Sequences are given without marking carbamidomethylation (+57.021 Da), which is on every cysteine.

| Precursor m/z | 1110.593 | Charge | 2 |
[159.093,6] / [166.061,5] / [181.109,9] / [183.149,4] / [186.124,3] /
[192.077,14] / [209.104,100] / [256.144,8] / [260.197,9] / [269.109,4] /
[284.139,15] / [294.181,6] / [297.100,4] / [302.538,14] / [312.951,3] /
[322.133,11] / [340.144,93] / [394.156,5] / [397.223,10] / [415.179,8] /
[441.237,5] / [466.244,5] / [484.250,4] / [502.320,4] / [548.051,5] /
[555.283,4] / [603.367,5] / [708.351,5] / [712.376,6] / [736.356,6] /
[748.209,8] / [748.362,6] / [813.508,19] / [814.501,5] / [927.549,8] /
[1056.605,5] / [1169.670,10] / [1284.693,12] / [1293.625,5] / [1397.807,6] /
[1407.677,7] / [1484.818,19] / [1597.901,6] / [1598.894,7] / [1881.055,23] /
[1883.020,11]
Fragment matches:
| m/z | ion |
|---|---|
| 260.197 | y2 +LK |
| 502.320 | y4 +EI |
| 603.367 | y5 +T |
| 813.508 | y7 +PL |
| 927.549 | y8 +N |
| 1056.605 | y9 +E |
| 1169.670 | y10 +L |
| 1284.693 | y11 +D |
| 1397.807 | y12 +I |
| 1484.818 | y13 +S |
| 1597.901 | y14 +L |
| 1881.055 | y16 +PW |
| 209.104 | b2 +AH |
| 340.144 | b3 +M |
| 736.356 | b6 +PWL |
| 1293.625 | b11 |
| 1407.677 | b12 +N |
| 322.133 | b3-H2O |
| 181.109 | a2 |
| 256.144 | int. PW-CO |
| 284.139 | int. PW |
| 397.223 | int. PWL |
| 415.179 | int. MPW |
| 159.093 | immonium W |
| 1598.894 | y14 M+1 |
First choice: AHMPWLSIDLENPLTEILK
Est. probability: 99%
Modifications: none
Calculated mass: 2219.1660 Da
Matched intensity: 76%
Cleavages seen: 13 of 18
From protein: Nucleoredoxin (BN1205_023230, A0A0F7UXJ4)
Location: 127-145
Order not fixed by the main ion series: A1-H2, P4-W5, P13-L14, E16-I17, L18-K19

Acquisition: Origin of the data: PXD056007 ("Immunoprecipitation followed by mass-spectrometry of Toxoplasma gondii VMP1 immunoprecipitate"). Derived from Toxoplasma gondii RH. Experimental condition: strain: RH TIR1; material: tachyzoites grown in human foreskin fibroblasts; genotype: VMP1 auxin-inducible degron, HA-tagged; treatment: no auxin (IAA); time: 48 h post-infection; extract: anti-HA immunoprecipitate. The digestion used trypsin. Recorded with HCD fragmentation (instrument: Q Exactive HF).